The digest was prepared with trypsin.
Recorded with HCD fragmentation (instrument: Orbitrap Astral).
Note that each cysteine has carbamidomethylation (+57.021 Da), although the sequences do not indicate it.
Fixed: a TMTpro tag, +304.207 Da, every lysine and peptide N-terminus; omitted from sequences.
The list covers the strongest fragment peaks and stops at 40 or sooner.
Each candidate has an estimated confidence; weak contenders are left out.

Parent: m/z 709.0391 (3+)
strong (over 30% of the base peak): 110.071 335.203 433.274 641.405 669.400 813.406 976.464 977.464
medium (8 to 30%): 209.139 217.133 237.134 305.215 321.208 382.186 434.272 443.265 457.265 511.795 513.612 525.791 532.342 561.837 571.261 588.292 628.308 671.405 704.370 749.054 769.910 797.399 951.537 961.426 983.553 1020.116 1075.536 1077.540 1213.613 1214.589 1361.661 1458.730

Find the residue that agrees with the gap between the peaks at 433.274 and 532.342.
Gap of 99.068 observed, consistent with residue mass 99.068 for valine (V).

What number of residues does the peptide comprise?
15 amino acid residues.

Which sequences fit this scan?
QVHPFHVYPQPGMQR [firm]

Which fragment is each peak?
110.071: immonium H | 209.139: internal VH-CO | 237.134: internal VH | 305.215: intact tag | 335.203: b3(2+) | 382.186: internal HPF | 433.274: b1 | 457.265: b5(2+) | 525.791: b6(2+) | 532.342: b2 | 571.261: y5-NH3 | 588.292: y5 | 641.405: a3 | 669.400: b3 | 797.399: y13(2+) | 813.406: y7 | 976.464: y8 | 1075.536: y9

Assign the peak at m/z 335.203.
m/z 335.203 is b3(2+): the first 3 residues (QVH), charge 2+.

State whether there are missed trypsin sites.
Count: 0.

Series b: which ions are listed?
b1, b2, b3, b5 and b6.

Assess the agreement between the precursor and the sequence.
Expected m/z 709.0410; deviation -2.7 ppm.